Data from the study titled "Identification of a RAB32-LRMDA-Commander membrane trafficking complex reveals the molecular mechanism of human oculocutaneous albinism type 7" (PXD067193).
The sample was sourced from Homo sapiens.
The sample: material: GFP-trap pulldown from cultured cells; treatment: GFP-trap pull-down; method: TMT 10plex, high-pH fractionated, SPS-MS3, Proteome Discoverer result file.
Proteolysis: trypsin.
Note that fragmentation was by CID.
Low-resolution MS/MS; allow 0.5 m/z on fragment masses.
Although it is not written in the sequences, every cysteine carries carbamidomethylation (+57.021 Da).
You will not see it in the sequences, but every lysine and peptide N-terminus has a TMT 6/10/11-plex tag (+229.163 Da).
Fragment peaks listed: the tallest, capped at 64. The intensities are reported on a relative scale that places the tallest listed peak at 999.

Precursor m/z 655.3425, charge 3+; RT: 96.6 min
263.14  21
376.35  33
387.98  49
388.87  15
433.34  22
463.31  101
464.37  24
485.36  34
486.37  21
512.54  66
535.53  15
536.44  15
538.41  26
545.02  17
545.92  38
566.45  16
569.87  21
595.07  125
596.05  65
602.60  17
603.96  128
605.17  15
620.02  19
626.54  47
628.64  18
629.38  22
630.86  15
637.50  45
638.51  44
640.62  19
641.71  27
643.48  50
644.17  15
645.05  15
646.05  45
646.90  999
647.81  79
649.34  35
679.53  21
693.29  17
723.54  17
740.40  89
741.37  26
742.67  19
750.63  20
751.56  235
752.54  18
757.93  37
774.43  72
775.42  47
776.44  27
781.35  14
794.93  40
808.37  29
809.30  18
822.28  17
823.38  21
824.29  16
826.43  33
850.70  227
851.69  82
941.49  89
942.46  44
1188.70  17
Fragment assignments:
463.31 → y2 +SK
626.54 → y3 +Y
740.40 → y4 +N
512.54 → y7++ +PSV
569.87 → y8++ +D
643.48 → y9++ +F
826.43 → b6
941.49 → b7 +D
751.56 → b12++
794.93 → b13++ +S
808.37 → b6-H2O
603.96 → b10-H2O++
433.34 → a3
464.37 → y2 13C
741.37 → y4 13C
809.30 → b6-H2O 13C
942.46 → b7 13C
Sequence: SSGFAFDPSVNYSK (90%)
Modifications: only the fixed ones; Molecular formula: C84[13C]8H136N18[15N]2O27; Calculated mass: 1963.0093 Da; Intensity explained: 29%; Bonds covered: 7 of 13; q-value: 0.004; From protein: E3 ubiquitin-protein ligase TRIM22 (TRIM22, Q8IYM9); Protein positions: 383-396; Organism: Homo sapiens; Order not fixed by the main ion series: S1-A5, P8-V10